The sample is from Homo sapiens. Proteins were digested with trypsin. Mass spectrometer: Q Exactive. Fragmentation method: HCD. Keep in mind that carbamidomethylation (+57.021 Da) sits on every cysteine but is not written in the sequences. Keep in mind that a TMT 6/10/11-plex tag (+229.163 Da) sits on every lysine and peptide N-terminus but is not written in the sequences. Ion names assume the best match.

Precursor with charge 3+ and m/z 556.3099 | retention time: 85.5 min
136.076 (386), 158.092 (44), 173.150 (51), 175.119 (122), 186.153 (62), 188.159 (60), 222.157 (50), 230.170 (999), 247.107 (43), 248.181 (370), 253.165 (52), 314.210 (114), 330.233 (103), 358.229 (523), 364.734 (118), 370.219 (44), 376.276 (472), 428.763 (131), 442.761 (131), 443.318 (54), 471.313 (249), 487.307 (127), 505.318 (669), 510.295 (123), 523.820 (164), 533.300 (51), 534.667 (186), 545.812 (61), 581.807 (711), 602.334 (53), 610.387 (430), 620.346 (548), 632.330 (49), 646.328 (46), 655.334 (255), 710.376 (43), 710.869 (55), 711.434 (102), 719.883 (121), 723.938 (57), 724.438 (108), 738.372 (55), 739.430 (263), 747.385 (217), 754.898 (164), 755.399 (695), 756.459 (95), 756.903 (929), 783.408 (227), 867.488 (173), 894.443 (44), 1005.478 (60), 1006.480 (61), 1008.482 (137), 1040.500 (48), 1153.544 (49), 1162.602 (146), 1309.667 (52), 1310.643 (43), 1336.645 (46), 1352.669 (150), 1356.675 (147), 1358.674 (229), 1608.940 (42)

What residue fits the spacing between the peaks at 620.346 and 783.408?
The gap comes to 163.062. The residue that fits is tyrosine (Y), residue mass 163.063.

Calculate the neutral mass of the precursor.
The expression (m/z − 1.00728) × 3 evaluates to 1665.908 Da.

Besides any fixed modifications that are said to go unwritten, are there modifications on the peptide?
Modifications to report: none.

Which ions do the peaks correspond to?
y1 +K at 376.28, y2 +E at 505.32, y2++ at 253.17, y3 +D at 620.35, y4 +Y at 783.41, y6 +EQ at 1040.50, b1 +Q at 358.23, b2 +L at 471.31, b3++ +R at 314.21, b4 +E at 756.46, b5++ +Q at 442.76, b7 +YD at 1162.60, b7++ at 581.81, b8++ +E at 646.33, y2-H2O at 487.31, y3-H2O at 602.33, y5-NH3 at 894.44, b3-NH3 at 610.39, b4-NH3 at 739.43, b4-NH3++ at 370.22, b5-NH3 at 867.49, a1 at 330.23, a2 at 443.32, imm Y at 136.08, cleaved tag at 230.17

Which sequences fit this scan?
QLREQYDEK
Certainty: confident
Also possible: nothing close

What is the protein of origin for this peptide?
Poly(A)-specific ribonuclease PARN (PARN, O95453), residues 141 to 149.